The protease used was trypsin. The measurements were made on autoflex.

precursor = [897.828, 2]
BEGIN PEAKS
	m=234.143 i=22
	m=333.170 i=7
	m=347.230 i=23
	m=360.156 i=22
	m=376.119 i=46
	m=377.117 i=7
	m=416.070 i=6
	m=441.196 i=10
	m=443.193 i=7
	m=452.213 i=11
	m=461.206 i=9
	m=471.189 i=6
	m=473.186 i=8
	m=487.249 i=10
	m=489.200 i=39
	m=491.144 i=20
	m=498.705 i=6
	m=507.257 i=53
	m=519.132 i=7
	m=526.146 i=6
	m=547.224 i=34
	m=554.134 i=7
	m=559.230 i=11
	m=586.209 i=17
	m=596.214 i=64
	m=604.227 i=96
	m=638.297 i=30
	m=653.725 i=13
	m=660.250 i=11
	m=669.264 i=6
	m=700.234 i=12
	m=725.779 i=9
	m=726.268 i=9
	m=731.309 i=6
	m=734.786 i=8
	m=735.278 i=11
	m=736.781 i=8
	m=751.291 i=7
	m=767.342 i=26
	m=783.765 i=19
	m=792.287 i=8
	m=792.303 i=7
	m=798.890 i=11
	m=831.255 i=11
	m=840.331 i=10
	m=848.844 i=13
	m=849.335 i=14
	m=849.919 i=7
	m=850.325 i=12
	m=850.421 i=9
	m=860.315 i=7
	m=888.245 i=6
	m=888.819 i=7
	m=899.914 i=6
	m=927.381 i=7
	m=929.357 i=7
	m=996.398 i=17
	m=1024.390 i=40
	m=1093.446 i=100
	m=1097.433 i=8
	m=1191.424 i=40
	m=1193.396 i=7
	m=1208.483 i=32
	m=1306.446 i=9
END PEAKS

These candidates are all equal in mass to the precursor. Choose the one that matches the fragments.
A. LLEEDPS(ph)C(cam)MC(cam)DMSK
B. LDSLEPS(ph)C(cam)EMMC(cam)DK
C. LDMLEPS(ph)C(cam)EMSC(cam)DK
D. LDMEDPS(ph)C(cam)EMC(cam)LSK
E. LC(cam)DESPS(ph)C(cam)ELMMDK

D. Matching b and y ions: 1 for A, 1 for B, 2 for C, 14 for D and 0 for E.

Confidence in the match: very strong, 99%
Labelled peaks: y2 234.143 | y3 347.230 | b3 360.156 | internal DME 376.119 | a4 461.206 | b4-H2O 471.189 | b4 489.200 | internal DMED 491.144 | y8-H3PO4++ 498.705 | y4 507.257 | y9-H3PO4++ 547.224 | b5-H2O 586.209 | y9++ 596.214 | b5 604.227 | y5 638.297 | y10++ 653.725 | y11-H3PO4++ 669.264 | y12-H3PO4++ 734.786 | y6 767.342 | y12++ 783.765 | y13-H3PO4++ 792.303 | precursor-H3PO4++ 848.844 | precursor-H2O++ 888.819 | y7 927.381 | y8-H3PO4 996.398 | y9-H3PO4 1093.446 | y9 1191.424 | y10-H3PO4 1208.483 | y10 1306.446